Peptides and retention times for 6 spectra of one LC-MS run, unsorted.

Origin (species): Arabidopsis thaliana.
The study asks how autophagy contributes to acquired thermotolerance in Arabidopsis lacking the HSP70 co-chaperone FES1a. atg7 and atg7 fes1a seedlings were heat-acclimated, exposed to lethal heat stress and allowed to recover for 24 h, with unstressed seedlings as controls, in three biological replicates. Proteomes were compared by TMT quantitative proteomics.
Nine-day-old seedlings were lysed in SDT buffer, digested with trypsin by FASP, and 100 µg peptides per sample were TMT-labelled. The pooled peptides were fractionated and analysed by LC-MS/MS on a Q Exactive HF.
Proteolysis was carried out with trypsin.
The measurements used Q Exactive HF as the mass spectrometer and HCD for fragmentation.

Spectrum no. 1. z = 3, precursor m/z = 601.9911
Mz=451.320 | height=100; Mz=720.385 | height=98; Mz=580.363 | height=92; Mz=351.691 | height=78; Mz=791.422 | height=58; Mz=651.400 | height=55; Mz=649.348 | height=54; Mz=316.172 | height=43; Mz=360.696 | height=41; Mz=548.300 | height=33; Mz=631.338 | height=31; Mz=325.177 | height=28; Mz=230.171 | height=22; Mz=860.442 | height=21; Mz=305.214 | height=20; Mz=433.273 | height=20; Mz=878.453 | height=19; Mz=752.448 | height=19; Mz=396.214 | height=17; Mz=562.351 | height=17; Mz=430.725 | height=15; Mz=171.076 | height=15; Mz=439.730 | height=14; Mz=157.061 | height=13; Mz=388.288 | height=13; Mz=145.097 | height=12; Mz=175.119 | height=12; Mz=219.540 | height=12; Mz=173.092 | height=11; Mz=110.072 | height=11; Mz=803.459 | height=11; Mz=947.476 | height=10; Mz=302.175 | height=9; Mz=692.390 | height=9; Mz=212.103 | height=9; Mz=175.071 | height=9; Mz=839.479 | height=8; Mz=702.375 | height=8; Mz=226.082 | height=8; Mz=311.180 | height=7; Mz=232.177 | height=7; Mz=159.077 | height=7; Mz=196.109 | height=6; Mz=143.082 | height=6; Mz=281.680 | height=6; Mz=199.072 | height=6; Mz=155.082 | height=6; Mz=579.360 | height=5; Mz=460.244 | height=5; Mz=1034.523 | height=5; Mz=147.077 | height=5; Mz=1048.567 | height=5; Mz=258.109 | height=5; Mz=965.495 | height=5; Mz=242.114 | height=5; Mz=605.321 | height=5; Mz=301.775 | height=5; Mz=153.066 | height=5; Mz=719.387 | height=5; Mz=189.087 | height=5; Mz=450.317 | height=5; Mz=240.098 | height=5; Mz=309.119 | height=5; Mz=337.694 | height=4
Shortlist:
1. [TMTpro]-QDTAASSSTAEK[TMTpro], 99%
Assigned peaks:
Mz=451.320 | height=100 | ann=y1; Mz=720.385 | height=98 | ann=b4; Mz=580.363 | height=92 | ann=y2; Mz=351.691 | height=78 | ann=unknown; Mz=791.422 | height=58 | ann=b5; Mz=651.400 | height=55 | ann=y3; Mz=649.348 | height=54 | ann=b3; Mz=316.172 | height=43 | ann=unknown; Mz=360.696 | height=41 | ann=unknown; Mz=548.300 | height=33 | ann=b2; Mz=631.338 | height=31 | ann=b3-H2O; Mz=325.177 | height=28 | ann=unknown; Mz=230.171 | height=22 | ann=unknown; Mz=860.442 | height=21 | ann=b6-H2O; Mz=305.214 | height=20 | ann=whole tag; Mz=433.273 | height=20 | ann=b1; Mz=878.453 | height=19 | ann=b6; Mz=752.448 | height=19 | ann=y4; Mz=396.214 | height=17 | ann=unknown; Mz=562.351 | height=17 | ann=y2-H2O; Mz=430.725 | height=15 | ann=unknown; Mz=171.076 | height=15 | ann=int. ST-H2O; Mz=439.730 | height=14 | ann=unknown; Mz=157.061 | height=13 | ann=int. SS-H2O; Mz=388.288 | height=13 | ann=unknown; Mz=145.097 | height=12 | ann=int. TA-CO; Mz=175.119 | height=12 | ann=unknown; Mz=219.540 | height=12 | ann=unknown; Mz=173.092 | height=11 | ann=int. TA; Mz=110.072 | height=11 | ann=unknown; Mz=803.459 | height=11 | ann=unknown; Mz=947.476 | height=10 | ann=b7-H2O; Mz=302.175 | height=9 | ann=unknown; Mz=692.390 | height=9 | ann=a4; Mz=212.103 | height=9 | ann=unknown; Mz=175.071 | height=9 | ann=int. SS; Mz=839.479 | height=8 | ann=y5; Mz=702.375 | height=8 | ann=b4-H2O; Mz=226.082 | height=8 | ann=unknown; Mz=311.180 | height=7 | ann=unknown; Mz=232.177 | height=7 | ann=unknown; Mz=159.077 | height=7 | ann=int. AS; Mz=196.109 | height=6 | ann=unknown; Mz=143.082 | height=6 | ann=int. AA; Mz=281.680 | height=6 | ann=y2-H2O++; Mz=199.072 | height=6 | ann=unknown; Mz=155.082 | height=6 | ann=int. TA-H2O; Mz=579.360 | height=5 | ann=unknown; Mz=460.244 | height=5 | ann=unknown; Mz=1034.523 | height=5 | ann=unknown; Mz=147.077 | height=5 | ann=int. SS-CO; Mz=1048.567 | height=5 | ann=unknown; Mz=258.109 | height=5 | ann=unknown; Mz=965.495 | height=5 | ann=unknown; Mz=242.114 | height=5 | ann=unknown; Mz=605.321 | height=5 | ann=unknown; Mz=301.775 | height=5 | ann=unknown; Mz=153.066 | height=5 | ann=unknown; Mz=719.387 | height=5 | ann=unknown; Mz=189.087 | height=5 | ann=int. ST; Mz=450.317 | height=5 | ann=unknown; Mz=240.098 | height=5 | ann=unknown; Mz=309.119 | height=5 | ann=unknown; Mz=337.694 | height=4 | ann=unknown
Recorded at 23.7 min

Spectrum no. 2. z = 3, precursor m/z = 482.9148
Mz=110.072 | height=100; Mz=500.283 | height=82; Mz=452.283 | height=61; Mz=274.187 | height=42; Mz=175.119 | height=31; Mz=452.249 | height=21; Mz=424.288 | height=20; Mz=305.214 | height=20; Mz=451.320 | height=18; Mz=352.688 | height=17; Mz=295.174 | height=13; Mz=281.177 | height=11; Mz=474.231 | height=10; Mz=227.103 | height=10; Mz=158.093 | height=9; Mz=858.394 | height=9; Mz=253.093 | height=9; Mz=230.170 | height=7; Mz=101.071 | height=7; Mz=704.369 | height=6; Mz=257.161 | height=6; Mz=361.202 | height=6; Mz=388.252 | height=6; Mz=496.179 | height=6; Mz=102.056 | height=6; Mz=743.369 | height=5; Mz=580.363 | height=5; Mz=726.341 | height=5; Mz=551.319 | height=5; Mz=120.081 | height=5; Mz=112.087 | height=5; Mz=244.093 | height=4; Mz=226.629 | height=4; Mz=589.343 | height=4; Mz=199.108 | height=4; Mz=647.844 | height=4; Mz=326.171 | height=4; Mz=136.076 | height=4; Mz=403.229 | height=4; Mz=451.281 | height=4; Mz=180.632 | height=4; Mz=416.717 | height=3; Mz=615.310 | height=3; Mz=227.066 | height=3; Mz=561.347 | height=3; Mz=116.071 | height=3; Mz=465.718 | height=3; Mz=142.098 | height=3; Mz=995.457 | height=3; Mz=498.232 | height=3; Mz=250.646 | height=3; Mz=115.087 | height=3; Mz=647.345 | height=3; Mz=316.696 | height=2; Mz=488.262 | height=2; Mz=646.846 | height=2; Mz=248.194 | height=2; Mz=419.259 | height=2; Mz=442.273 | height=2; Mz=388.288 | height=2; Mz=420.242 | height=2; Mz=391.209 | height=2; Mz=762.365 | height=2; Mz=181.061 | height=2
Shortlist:
1. [TMTpro]-FHDQDPEVR, 99%
Assigned peaks:
Mz=110.072 | height=100 | ann=immonium H; Mz=500.283 | height=82 | ann=y4; Mz=452.283 | height=61 | ann=b1; Mz=274.187 | height=42 | ann=y2; Mz=175.119 | height=31 | ann=y1; Mz=452.249 | height=21 | ann=unknown; Mz=424.288 | height=20 | ann=a1; Mz=305.214 | height=20 | ann=whole tag; Mz=451.320 | height=18 | ann=unknown; Mz=352.688 | height=17 | ann=b3++; Mz=295.174 | height=13 | ann=b2++; Mz=281.177 | height=11 | ann=unknown; Mz=474.231 | height=10 | ann=b5++; Mz=227.103 | height=10 | ann=int. PE; Mz=158.093 | height=9 | ann=y1-NH3; Mz=858.394 | height=9 | ann=y7; Mz=253.093 | height=9 | ann=int. HD; Mz=230.170 | height=7 | ann=unknown; Mz=101.071 | height=7 | ann=immonium Q; Mz=704.369 | height=6 | ann=b3; Mz=257.161 | height=6 | ann=y2-NH3; Mz=361.202 | height=6 | ann=unknown; Mz=388.252 | height=6 | ann=unknown; Mz=496.179 | height=6 | ann=int. HDQD; Mz=102.056 | height=6 | ann=immonium E; Mz=743.369 | height=5 | ann=y6; Mz=580.363 | height=5 | ann=unknown; Mz=726.341 | height=5 | ann=y6-NH3; Mz=551.319 | height=5 | ann=unknown; Mz=120.081 | height=5 | ann=immonium F; Mz=112.087 | height=5 | ann=immonium R-NH3; Mz=244.093 | height=4 | ann=int. DQ; Mz=226.629 | height=4 | ann=unknown; Mz=589.343 | height=4 | ann=b2; Mz=199.108 | height=4 | ann=int. PE-CO; Mz=647.844 | height=4 | ann=unknown; Mz=326.171 | height=4 | ann=int. PEV; Mz=136.076 | height=4 | ann=unknown; Mz=403.229 | height=4 | ann=y3; Mz=451.281 | height=4 | ann=unknown; Mz=180.632 | height=4 | ann=unknown; Mz=416.717 | height=3 | ann=b4++; Mz=615.310 | height=3 | ann=y5; Mz=227.066 | height=3 | ann=unknown; Mz=561.347 | height=3 | ann=a2; Mz=116.071 | height=3 | ann=unknown; Mz=465.718 | height=3 | ann=b5-NH3++; Mz=142.098 | height=3 | ann=unknown; Mz=995.457 | height=3 | ann=y8; Mz=498.232 | height=3 | ann=y8++; Mz=250.646 | height=3 | ann=y4++; Mz=115.087 | height=3 | ann=unknown; Mz=647.345 | height=3 | ann=unknown; Mz=316.696 | height=2 | ann=unknown; Mz=488.262 | height=2 | ann=unknown; Mz=646.846 | height=2 | ann=unknown; Mz=248.194 | height=2 | ann=unknown; Mz=419.259 | height=2 | ann=unknown; Mz=442.273 | height=2 | ann=unknown; Mz=388.288 | height=2 | ann=unknown; Mz=420.242 | height=2 | ann=unknown; Mz=391.209 | height=2 | ann=unknown; Mz=762.365 | height=2 | ann=unknown; Mz=181.061 | height=2 | ann=unknown
Recorded at 28.7 min

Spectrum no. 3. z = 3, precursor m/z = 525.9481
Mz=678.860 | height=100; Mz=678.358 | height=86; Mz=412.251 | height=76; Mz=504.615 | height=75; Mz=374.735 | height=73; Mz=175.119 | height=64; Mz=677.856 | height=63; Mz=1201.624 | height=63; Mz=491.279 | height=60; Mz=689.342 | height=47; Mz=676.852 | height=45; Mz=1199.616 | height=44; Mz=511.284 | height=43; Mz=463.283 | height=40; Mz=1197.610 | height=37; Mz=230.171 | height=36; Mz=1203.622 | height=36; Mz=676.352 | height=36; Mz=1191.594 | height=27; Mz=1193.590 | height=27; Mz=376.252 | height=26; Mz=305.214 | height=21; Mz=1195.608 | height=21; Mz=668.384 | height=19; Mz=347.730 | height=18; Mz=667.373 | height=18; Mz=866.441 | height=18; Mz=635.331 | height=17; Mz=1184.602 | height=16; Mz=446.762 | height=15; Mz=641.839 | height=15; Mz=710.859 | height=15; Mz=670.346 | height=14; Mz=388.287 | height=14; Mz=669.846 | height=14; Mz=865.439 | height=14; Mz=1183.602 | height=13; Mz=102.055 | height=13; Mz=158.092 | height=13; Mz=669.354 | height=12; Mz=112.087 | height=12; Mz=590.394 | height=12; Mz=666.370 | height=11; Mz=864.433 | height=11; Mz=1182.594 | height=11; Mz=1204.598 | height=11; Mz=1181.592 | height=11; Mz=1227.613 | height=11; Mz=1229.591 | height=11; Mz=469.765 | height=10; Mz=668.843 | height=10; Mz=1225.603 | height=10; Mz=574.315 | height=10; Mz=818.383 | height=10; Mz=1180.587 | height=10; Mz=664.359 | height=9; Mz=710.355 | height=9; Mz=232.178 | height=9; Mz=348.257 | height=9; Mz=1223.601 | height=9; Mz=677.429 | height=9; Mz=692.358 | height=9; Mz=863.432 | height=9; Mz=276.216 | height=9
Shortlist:
1. [TMTpro]-ADM[Oxidation]DESK[TMTpro]R, 99%
Assigned peaks:
Mz=678.860 | height=100 | ann=unknown; Mz=678.358 | height=86 | ann=unknown; Mz=412.251 | height=76 | ann=y4++; Mz=504.615 | height=75 | ann=p-CH4SO+++; Mz=374.735 | height=73 | ann=unknown; Mz=175.119 | height=64 | ann=y1; Mz=677.856 | height=63 | ann=unknown; Mz=1201.624 | height=63 | ann=unknown; Mz=491.279 | height=60 | ann=b2; Mz=689.342 | height=47 | ann=b4-CH4SO; Mz=676.852 | height=45 | ann=unknown; Mz=1199.616 | height=44 | ann=unknown; Mz=511.284 | height=43 | ann=unknown; Mz=463.283 | height=40 | ann=a2; Mz=1197.610 | height=37 | ann=unknown; Mz=230.171 | height=36 | ann=unknown; Mz=1203.622 | height=36 | ann=unknown; Mz=676.352 | height=36 | ann=unknown; Mz=1191.594 | height=27 | ann=unknown; Mz=1193.590 | height=27 | ann=unknown; Mz=376.252 | height=26 | ann=b1; Mz=305.214 | height=21 | ann=whole tag; Mz=1195.608 | height=21 | ann=unknown; Mz=668.384 | height=19 | ann=unknown; Mz=347.730 | height=18 | ann=y3++; Mz=667.373 | height=18 | ann=unknown; Mz=866.441 | height=18 | ann=unknown; Mz=635.331 | height=17 | ann=unknown; Mz=1184.602 | height=16 | ann=unknown; Mz=446.762 | height=15 | ann=unknown; Mz=641.839 | height=15 | ann=unknown; Mz=710.859 | height=15 | ann=unknown; Mz=670.346 | height=14 | ann=unknown; Mz=388.287 | height=14 | ann=unknown; Mz=669.846 | height=14 | ann=unknown; Mz=865.439 | height=14 | ann=unknown; Mz=1183.602 | height=13 | ann=unknown; Mz=102.055 | height=13 | ann=immonium E; Mz=158.092 | height=13 | ann=y1-NH3; Mz=669.354 | height=12 | ann=unknown; Mz=112.087 | height=12 | ann=immonium R-NH3; Mz=590.394 | height=12 | ann=y2-NH3; Mz=666.370 | height=11 | ann=unknown; Mz=864.433 | height=11 | ann=unknown; Mz=1182.594 | height=11 | ann=unknown; Mz=1204.598 | height=11 | ann=unknown; Mz=1181.592 | height=11 | ann=unknown; Mz=1227.613 | height=11 | ann=unknown; Mz=1229.591 | height=11 | ann=unknown; Mz=469.765 | height=10 | ann=y5++; Mz=668.843 | height=10 | ann=unknown; Mz=1225.603 | height=10 | ann=unknown; Mz=574.315 | height=10 | ann=b3-CH4SO; Mz=818.383 | height=10 | ann=b5-CH4SO; Mz=1180.587 | height=10 | ann=unknown; Mz=664.359 | height=9 | ann=unknown; Mz=710.355 | height=9 | ann=unknown; Mz=232.178 | height=9 | ann=unknown; Mz=348.257 | height=9 | ann=a1; Mz=1223.601 | height=9 | ann=unknown; Mz=677.429 | height=9 | ann=y3-NH3; Mz=692.358 | height=9 | ann=b7-H2O++; Mz=863.432 | height=9 | ann=unknown; Mz=276.216 | height=9 | ann=unknown
Recorded at 16.2 min

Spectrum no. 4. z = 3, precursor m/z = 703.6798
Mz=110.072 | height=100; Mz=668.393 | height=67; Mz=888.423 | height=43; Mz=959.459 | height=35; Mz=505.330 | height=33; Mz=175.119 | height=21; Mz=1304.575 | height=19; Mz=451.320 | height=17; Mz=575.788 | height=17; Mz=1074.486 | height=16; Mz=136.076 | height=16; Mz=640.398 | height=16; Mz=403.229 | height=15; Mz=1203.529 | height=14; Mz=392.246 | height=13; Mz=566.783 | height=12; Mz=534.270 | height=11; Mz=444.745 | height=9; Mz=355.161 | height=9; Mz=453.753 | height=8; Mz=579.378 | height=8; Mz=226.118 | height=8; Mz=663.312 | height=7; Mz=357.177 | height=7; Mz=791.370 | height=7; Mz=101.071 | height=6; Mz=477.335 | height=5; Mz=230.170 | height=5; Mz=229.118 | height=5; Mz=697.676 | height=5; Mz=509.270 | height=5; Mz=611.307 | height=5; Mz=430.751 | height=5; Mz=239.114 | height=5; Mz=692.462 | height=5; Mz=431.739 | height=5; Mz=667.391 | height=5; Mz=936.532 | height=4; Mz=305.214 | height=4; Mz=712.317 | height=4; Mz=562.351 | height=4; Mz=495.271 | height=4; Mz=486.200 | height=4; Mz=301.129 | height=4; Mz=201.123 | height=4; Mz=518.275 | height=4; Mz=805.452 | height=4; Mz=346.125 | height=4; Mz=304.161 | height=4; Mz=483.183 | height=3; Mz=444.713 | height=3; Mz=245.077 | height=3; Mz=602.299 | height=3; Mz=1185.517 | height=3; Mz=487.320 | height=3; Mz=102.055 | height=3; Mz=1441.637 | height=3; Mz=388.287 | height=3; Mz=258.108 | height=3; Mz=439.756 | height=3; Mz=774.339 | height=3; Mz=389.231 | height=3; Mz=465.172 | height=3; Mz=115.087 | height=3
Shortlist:
1. [TMTpro]-SLYHTEDAPQEMVER, 99%
Assigned peaks:
Mz=110.072 | height=100 | ann=immonium H; Mz=668.393 | height=67 | ann=b3; Mz=888.423 | height=43 | ann=y7; Mz=959.459 | height=35 | ann=y8; Mz=505.330 | height=33 | ann=b2; Mz=175.119 | height=21 | ann=y1; Mz=1304.575 | height=19 | ann=y11; Mz=451.320 | height=17 | ann=unknown; Mz=575.788 | height=17 | ann=b7++; Mz=1074.486 | height=16 | ann=y9; Mz=136.076 | height=16 | ann=immonium Y; Mz=640.398 | height=16 | ann=a3; Mz=403.229 | height=15 | ann=y3; Mz=1203.529 | height=14 | ann=y10; Mz=392.246 | height=13 | ann=b1; Mz=566.783 | height=12 | ann=b7-H2O++; Mz=534.270 | height=11 | ann=y4; Mz=444.745 | height=9 | ann=b5-H2O++; Mz=355.161 | height=9 | ann=int. PQE; Mz=453.753 | height=8 | ann=b5++; Mz=579.378 | height=8 | ann=unknown; Mz=226.118 | height=8 | ann=int. PQ; Mz=663.312 | height=7 | ann=y5; Mz=357.177 | height=7 | ann=unknown; Mz=791.370 | height=7 | ann=y6; Mz=101.071 | height=6 | ann=immonium Q; Mz=477.335 | height=5 | ann=a2; Mz=230.170 | height=5 | ann=unknown; Mz=229.118 | height=5 | ann=int. VE; Mz=697.676 | height=5 | ann=p-H2O+++; Mz=509.270 | height=5 | ann=b6-H2O++; Mz=611.307 | height=5 | ann=b8++; Mz=430.751 | height=5 | ann=unknown; Mz=239.114 | height=5 | ann=int. HT; Mz=692.462 | height=5 | ann=unknown; Mz=431.739 | height=5 | ann=unknown; Mz=667.391 | height=5 | ann=unknown; Mz=936.532 | height=4 | ann=unknown; Mz=305.214 | height=4 | ann=whole tag; Mz=712.317 | height=4 | ann=y12-H2O++; Mz=562.351 | height=4 | ann=unknown; Mz=495.271 | height=4 | ann=unknown; Mz=486.200 | height=4 | ann=int. PQEM; Mz=301.129 | height=4 | ann=int. YH; Mz=201.123 | height=4 | ann=int. VE-CO; Mz=518.275 | height=4 | ann=b6++; Mz=805.452 | height=4 | ann=b4; Mz=346.125 | height=4 | ann=int. TED; Mz=304.161 | height=4 | ann=y2; Mz=483.183 | height=3 | ann=int. HTED; Mz=444.713 | height=3 | ann=y7++; Mz=245.077 | height=3 | ann=int. ED; Mz=602.299 | height=3 | ann=b8-H2O++; Mz=1185.517 | height=3 | ann=y10-H2O; Mz=487.320 | height=3 | ann=b2-H2O; Mz=102.055 | height=3 | ann=immonium E; Mz=1441.637 | height=3 | ann=y12; Mz=388.287 | height=3 | ann=unknown; Mz=258.108 | height=3 | ann=int. QE; Mz=439.756 | height=3 | ann=unknown; Mz=774.339 | height=3 | ann=y6-NH3; Mz=389.231 | height=3 | ann=unknown; Mz=465.172 | height=3 | ann=unknown; Mz=115.087 | height=3 | ann=unknown
Recorded at 47.1 min

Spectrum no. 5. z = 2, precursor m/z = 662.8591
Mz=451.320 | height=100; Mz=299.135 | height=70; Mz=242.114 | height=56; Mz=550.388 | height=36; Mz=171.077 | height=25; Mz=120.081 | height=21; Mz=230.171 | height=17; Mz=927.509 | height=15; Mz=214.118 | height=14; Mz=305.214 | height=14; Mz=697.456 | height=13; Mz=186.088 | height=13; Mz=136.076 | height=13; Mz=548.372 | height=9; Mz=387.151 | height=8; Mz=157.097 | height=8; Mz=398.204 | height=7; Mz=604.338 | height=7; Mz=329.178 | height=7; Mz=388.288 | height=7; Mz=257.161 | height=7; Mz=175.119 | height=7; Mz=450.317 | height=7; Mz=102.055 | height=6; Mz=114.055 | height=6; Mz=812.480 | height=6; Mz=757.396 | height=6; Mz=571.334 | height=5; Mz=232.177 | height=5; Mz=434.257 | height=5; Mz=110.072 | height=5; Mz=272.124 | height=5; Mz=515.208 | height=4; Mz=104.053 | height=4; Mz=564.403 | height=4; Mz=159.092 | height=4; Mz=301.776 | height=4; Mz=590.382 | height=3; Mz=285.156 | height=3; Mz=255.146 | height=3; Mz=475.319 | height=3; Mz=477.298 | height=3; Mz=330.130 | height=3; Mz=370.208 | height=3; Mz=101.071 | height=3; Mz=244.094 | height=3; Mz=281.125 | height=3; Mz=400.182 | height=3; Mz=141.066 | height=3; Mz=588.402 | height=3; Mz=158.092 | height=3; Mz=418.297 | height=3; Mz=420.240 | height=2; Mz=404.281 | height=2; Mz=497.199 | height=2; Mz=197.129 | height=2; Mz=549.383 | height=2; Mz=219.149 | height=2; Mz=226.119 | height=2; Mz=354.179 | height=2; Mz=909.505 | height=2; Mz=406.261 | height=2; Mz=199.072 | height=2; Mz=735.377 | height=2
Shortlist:
1. [Acetyl]-AGAGVDDFVK[TMTpro], 99%
Assigned peaks:
Mz=451.320 | height=100 | ann=y1; Mz=299.135 | height=70 | ann=b4; Mz=242.114 | height=56 | ann=b3; Mz=550.388 | height=36 | ann=y2; Mz=171.077 | height=25 | ann=b2; Mz=120.081 | height=21 | ann=immonium F; Mz=230.171 | height=17 | ann=unknown; Mz=927.509 | height=15 | ann=y5; Mz=214.118 | height=14 | ann=a3; Mz=305.214 | height=14 | ann=whole tag; Mz=697.456 | height=13 | ann=y3; Mz=186.088 | height=13 | ann=int. GAG; Mz=136.076 | height=13 | ann=unknown; Mz=548.372 | height=9 | ann=unknown; Mz=387.151 | height=8 | ann=int. GVDD; Mz=157.097 | height=8 | ann=int. GV; Mz=398.204 | height=7 | ann=b5; Mz=604.338 | height=7 | ann=unknown; Mz=329.178 | height=7 | ann=unknown; Mz=388.288 | height=7 | ann=unknown; Mz=257.161 | height=7 | ann=unknown; Mz=175.119 | height=7 | ann=unknown; Mz=450.317 | height=7 | ann=unknown; Mz=102.055 | height=6 | ann=unknown; Mz=114.055 | height=6 | ann=b1; Mz=812.480 | height=6 | ann=y4; Mz=757.396 | height=6 | ann=unknown; Mz=571.334 | height=5 | ann=unknown; Mz=232.177 | height=5 | ann=unknown; Mz=434.257 | height=5 | ann=unknown; Mz=110.072 | height=5 | ann=unknown; Mz=272.124 | height=5 | ann=int. GVD; Mz=515.208 | height=4 | ann=unknown; Mz=104.053 | height=4 | ann=unknown; Mz=564.403 | height=4 | ann=unknown; Mz=159.092 | height=4 | ann=unknown; Mz=301.776 | height=4 | ann=unknown; Mz=590.382 | height=3 | ann=unknown; Mz=285.156 | height=3 | ann=int. GAGV; Mz=255.146 | height=3 | ann=unknown; Mz=475.319 | height=3 | ann=unknown; Mz=477.298 | height=3 | ann=unknown; Mz=330.130 | height=3 | ann=int. VDD; Mz=370.208 | height=3 | ann=a5; Mz=101.071 | height=3 | ann=unknown; Mz=244.094 | height=3 | ann=unknown; Mz=281.125 | height=3 | ann=b4-H2O; Mz=400.182 | height=3 | ann=unknown; Mz=141.066 | height=3 | ann=unknown; Mz=588.402 | height=3 | ann=unknown; Mz=158.092 | height=3 | ann=unknown; Mz=418.297 | height=3 | ann=unknown; Mz=420.240 | height=2 | ann=unknown; Mz=404.281 | height=2 | ann=unknown; Mz=497.199 | height=2 | ann=unknown; Mz=197.129 | height=2 | ann=unknown; Mz=549.383 | height=2 | ann=unknown; Mz=219.149 | height=2 | ann=unknown; Mz=226.119 | height=2 | ann=unknown; Mz=354.179 | height=2 | ann=unknown; Mz=909.505 | height=2 | ann=y5-H2O; Mz=406.261 | height=2 | ann=unknown; Mz=199.072 | height=2 | ann=unknown; Mz=735.377 | height=2 | ann=unknown
Recorded at 66.8 min

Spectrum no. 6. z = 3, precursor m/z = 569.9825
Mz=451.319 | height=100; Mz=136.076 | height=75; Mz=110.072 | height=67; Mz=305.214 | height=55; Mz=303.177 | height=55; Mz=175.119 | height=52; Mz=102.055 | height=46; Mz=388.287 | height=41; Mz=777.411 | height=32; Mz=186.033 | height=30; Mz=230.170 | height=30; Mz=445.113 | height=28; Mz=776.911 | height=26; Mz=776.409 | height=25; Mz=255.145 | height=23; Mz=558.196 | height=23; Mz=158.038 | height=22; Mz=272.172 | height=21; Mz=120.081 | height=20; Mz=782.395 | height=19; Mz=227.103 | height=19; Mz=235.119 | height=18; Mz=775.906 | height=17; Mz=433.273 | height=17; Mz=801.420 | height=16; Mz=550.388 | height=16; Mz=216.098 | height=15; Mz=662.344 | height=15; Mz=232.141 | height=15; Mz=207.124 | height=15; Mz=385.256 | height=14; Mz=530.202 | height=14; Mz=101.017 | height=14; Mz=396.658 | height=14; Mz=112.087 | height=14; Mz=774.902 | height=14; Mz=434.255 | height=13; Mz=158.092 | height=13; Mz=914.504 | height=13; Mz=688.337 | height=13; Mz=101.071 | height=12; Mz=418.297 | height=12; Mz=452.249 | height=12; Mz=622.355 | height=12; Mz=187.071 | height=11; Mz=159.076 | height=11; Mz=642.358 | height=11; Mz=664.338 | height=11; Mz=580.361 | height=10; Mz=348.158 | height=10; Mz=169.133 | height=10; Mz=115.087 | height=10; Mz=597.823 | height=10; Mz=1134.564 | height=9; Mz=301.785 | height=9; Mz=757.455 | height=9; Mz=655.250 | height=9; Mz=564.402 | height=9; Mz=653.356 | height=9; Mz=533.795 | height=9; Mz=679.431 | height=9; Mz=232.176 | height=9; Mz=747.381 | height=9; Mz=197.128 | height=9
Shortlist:
1. [TMTpro]-LRAEYEQELPR, 99%
Assigned peaks:
Mz=451.319 | height=100 | ann=unknown; Mz=136.076 | height=75 | ann=immonium Y; Mz=110.072 | height=67 | ann=unknown; Mz=305.214 | height=55 | ann=whole tag; Mz=303.177 | height=55 | ann=unknown; Mz=175.119 | height=52 | ann=y1; Mz=102.055 | height=46 | ann=immonium E; Mz=388.287 | height=41 | ann=unknown; Mz=777.411 | height=32 | ann=unknown; Mz=186.033 | height=30 | ann=unknown; Mz=230.170 | height=30 | ann=unknown; Mz=445.113 | height=28 | ann=unknown; Mz=776.911 | height=26 | ann=unknown; Mz=776.409 | height=25 | ann=unknown; Mz=255.145 | height=23 | ann=y2-NH3; Mz=558.196 | height=23 | ann=unknown; Mz=158.038 | height=22 | ann=unknown; Mz=272.172 | height=21 | ann=y2; Mz=120.081 | height=20 | ann=unknown; Mz=782.395 | height=19 | ann=unknown; Mz=227.103 | height=19 | ann=unknown; Mz=235.119 | height=18 | ann=unknown; Mz=775.906 | height=17 | ann=unknown; Mz=433.273 | height=17 | ann=unknown; Mz=801.420 | height=16 | ann=unknown; Mz=550.388 | height=16 | ann=unknown; Mz=216.098 | height=15 | ann=unknown; Mz=662.344 | height=15 | ann=b8++; Mz=232.141 | height=15 | ann=unknown; Mz=207.124 | height=15 | ann=unknown; Mz=385.256 | height=14 | ann=y3; Mz=530.202 | height=14 | ann=unknown; Mz=101.017 | height=14 | ann=unknown; Mz=396.658 | height=14 | ann=unknown; Mz=112.087 | height=14 | ann=immonium R-NH3; Mz=774.902 | height=14 | ann=unknown; Mz=434.255 | height=13 | ann=unknown; Mz=158.092 | height=13 | ann=y1-NH3; Mz=914.504 | height=13 | ann=unknown; Mz=688.337 | height=13 | ann=unknown; Mz=101.071 | height=12 | ann=immonium Q; Mz=418.297 | height=12 | ann=b1; Mz=452.249 | height=12 | ann=unknown; Mz=622.355 | height=12 | ann=unknown; Mz=187.071 | height=11 | ann=unknown; Mz=159.076 | height=11 | ann=unknown; Mz=642.358 | height=11 | ann=y5; Mz=664.338 | height=11 | ann=unknown; Mz=580.361 | height=10 | ann=unknown; Mz=348.158 | height=10 | ann=unknown; Mz=169.133 | height=10 | ann=unknown; Mz=115.087 | height=10 | ann=unknown; Mz=597.823 | height=10 | ann=b7++; Mz=1134.564 | height=9 | ann=unknown; Mz=301.785 | height=9 | ann=unknown; Mz=757.455 | height=9 | ann=b4-NH3; Mz=655.250 | height=9 | ann=unknown; Mz=564.402 | height=9 | ann=unknown; Mz=653.356 | height=9 | ann=unknown; Mz=533.795 | height=9 | ann=b6++; Mz=679.431 | height=9 | ann=unknown; Mz=232.176 | height=9 | ann=unknown; Mz=747.381 | height=9 | ann=unknown; Mz=197.128 | height=9 | ann=unknown
Recorded at 48.8 min